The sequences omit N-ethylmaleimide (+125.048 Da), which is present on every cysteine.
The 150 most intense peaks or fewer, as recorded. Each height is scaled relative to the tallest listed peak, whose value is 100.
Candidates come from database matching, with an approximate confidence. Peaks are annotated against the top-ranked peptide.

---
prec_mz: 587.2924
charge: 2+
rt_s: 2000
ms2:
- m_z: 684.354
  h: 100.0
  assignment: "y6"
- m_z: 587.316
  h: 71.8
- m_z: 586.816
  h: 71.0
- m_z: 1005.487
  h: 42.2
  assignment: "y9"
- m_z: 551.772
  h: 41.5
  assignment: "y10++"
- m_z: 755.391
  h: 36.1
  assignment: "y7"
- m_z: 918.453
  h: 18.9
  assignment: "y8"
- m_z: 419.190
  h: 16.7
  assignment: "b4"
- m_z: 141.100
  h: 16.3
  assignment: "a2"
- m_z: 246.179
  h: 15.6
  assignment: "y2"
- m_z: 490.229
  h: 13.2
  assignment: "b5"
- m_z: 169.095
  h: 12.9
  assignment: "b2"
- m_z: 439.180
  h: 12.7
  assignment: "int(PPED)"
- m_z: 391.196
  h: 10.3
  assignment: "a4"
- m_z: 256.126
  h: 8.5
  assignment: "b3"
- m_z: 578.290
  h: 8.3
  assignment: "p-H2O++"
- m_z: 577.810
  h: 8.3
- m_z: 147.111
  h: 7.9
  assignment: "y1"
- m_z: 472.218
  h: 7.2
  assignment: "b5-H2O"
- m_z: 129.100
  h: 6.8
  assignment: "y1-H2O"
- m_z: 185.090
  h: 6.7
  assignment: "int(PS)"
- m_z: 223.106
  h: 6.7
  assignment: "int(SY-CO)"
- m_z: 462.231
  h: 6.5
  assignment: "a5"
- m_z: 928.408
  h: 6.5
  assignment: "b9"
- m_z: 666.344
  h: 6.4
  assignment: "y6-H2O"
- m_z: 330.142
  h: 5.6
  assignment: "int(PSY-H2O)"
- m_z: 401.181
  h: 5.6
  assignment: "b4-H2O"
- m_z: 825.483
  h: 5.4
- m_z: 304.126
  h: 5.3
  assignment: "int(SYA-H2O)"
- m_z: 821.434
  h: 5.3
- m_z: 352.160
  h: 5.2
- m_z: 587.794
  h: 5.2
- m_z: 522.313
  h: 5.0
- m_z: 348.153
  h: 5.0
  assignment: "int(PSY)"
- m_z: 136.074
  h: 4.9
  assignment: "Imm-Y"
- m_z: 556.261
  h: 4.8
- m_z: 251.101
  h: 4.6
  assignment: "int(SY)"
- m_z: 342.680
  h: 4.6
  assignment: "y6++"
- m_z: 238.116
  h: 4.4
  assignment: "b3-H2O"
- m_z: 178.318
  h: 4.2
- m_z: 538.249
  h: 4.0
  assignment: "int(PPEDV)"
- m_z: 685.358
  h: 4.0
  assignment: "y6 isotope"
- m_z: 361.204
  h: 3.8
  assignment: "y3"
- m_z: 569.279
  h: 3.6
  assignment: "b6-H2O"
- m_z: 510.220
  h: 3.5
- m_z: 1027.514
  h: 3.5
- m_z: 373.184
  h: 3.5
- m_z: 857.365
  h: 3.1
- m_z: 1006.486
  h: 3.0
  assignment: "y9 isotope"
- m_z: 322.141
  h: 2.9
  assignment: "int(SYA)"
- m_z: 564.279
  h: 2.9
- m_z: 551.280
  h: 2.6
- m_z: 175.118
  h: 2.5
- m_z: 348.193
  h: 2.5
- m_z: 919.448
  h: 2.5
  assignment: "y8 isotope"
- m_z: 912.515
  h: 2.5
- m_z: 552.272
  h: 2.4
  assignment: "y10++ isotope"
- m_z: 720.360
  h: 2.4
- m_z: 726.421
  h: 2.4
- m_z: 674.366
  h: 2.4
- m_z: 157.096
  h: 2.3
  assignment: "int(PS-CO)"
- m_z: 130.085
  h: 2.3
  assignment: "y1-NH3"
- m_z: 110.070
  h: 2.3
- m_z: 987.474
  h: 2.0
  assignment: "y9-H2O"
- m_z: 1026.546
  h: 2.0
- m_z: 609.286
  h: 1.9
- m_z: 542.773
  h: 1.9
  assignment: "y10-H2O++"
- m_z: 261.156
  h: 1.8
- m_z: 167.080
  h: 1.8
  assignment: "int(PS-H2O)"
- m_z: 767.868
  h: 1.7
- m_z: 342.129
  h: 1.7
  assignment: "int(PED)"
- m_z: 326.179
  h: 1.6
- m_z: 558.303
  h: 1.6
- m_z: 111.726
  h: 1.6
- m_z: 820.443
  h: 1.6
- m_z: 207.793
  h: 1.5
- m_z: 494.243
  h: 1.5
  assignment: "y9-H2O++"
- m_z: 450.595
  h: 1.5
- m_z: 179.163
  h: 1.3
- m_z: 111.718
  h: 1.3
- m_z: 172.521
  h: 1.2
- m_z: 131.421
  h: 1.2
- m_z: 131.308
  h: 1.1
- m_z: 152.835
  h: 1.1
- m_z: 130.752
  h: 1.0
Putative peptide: APSYAPPEDVK
Confidence in the match: confident
Molecular formula: C53H80N12O18 | Mass error: -0.9 ppm | Intensity explained: 66% | Cleavages seen: 8 of 10 | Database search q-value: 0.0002 | Residues whose order the peaks leave open: P6-E8

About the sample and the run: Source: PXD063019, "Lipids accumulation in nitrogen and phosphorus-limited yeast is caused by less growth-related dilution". Organisms in this study: Yarrowia lipolytica and Rhodotorula toruloides. Cleavage enzyme: trypsin. The experiment used HCD for fragmentation.